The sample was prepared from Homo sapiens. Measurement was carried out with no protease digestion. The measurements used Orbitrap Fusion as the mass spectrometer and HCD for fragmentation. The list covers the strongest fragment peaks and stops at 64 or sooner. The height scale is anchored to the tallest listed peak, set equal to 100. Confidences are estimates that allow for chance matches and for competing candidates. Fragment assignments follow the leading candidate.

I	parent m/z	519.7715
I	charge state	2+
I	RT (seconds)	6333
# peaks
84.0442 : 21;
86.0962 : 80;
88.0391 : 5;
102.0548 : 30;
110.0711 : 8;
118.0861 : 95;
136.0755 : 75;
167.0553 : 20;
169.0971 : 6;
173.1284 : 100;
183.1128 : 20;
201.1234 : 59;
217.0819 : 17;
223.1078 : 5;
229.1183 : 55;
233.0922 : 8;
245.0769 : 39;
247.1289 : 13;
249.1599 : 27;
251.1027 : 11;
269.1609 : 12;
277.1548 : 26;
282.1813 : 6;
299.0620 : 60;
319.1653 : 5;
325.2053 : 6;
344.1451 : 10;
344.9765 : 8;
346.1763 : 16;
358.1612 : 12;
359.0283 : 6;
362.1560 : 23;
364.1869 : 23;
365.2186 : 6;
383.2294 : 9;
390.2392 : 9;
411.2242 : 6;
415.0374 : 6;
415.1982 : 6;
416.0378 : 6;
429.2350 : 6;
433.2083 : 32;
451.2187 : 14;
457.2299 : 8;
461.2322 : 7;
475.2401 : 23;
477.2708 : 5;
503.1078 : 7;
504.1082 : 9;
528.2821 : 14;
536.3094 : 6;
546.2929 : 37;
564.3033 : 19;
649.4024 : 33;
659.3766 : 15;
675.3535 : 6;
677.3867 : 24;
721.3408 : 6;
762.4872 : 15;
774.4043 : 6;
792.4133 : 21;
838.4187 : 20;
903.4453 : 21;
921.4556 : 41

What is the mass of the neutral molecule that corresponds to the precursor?
1037.528 Da, which is the difference m/z − 1.00728 multiplied by 2.

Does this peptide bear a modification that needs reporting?
No, none to report.

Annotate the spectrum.
immonium E-H2O: 84.0442
immonium L/I: 86.0962
immonium D: 88.0391
immonium E: 102.0548
y1: 118.0861
immonium Y: 136.0755
a2: 173.1284
b2-H2O: 183.1128
b2: 201.1234
DE-CO internal: 217.0819
YS-CO internal: 223.1078
y2-H2O: 229.1183
YS-H2O internal: 233.0922
DE internal: 245.0769
y2: 247.1289
LY-CO internal: 249.1599
YS internal: 251.1027
LY internal: 277.1548
y3-H2O: 344.1451
b3-H2O: 346.1763
LDE internal: 358.1612
y3: 362.1560
b3: 364.1869
SILD internal: 429.2350
b4-H2O: 433.2083
b4: 451.2187
y4-H2O: 457.2299
y4: 475.2401
LYSI internal: 477.2708
a5: 536.3094
b5-H2O: 546.2929
b5: 564.3033
b6-H2O: 659.3766
y6: 675.3535
b6: 677.3867
b7-H2O: 774.4043
b7: 792.4133
y7: 838.4187
b8-H2O: 903.4453
b8: 921.4556

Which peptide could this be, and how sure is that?
SLYSILDEV
P(correct): 99%

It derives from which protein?
FSD1-like protein (FSD1L, Q9BXM9), residues 85 to 93.

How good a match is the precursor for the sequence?
m/z (calc) = 519.7713; error = +0.3 ppm.

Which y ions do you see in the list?
y1, y2, y3, y4, y6 and y7.

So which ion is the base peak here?
The signal at m/z 173.1284 corresponds to a2, namely the first 2 residues (SL), charge 1+, minus CO.